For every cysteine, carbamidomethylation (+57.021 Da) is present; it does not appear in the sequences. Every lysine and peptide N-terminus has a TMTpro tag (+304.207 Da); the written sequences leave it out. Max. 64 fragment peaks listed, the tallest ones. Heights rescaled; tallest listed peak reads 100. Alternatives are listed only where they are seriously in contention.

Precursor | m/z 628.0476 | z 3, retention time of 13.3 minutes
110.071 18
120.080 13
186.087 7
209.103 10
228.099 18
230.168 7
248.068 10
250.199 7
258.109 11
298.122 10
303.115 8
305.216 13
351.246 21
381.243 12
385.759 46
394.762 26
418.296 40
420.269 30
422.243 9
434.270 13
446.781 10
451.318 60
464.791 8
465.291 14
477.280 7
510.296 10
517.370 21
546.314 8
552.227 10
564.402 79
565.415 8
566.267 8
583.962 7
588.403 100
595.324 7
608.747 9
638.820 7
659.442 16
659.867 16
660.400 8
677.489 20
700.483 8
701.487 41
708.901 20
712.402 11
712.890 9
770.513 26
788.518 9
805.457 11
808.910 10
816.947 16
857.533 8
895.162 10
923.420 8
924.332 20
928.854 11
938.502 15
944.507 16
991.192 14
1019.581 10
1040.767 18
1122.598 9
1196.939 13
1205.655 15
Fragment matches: [(258.109, "internal-AAD"), (305.216, "tag ion"), (418.296, "b1+"), (451.318, "y1+"), (517.370, "b2+"), (564.402, "y2+"), (588.403, "b3+"), (677.489, "y3+"), (701.487, "b4+"), (770.513, "b5-H2O+"), (788.518, "b5+"), (1019.581, "b7+"), (1205.655, "b9+")]
Rank 1: IVAISCAADILK (prob. 99%)
Mods: only the fixed ones | Elemental formula: C72[13C]14H150N16[15N]4O23S | Share of listed intensity explained: 41% | Bonds covered: 9 of 11 | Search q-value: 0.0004 | Protein: Proteasome adapter and scaffold protein ECM29 (ECPAS, Q5VYK3) | Taxon: Homo sapiens | Measured neutral mass: 1881.121 Da | Order taken from the database: C6-A7, A8-D9

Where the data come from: Sample origin: Homo sapiens. The sample: run type: fraction series; material: spinal cord tissue; extract: high-pH reversed-phase peptide fraction; fraction: 23. Protein digestion was performed with trypsin. Instrument: Orbitrap Astral, HCD.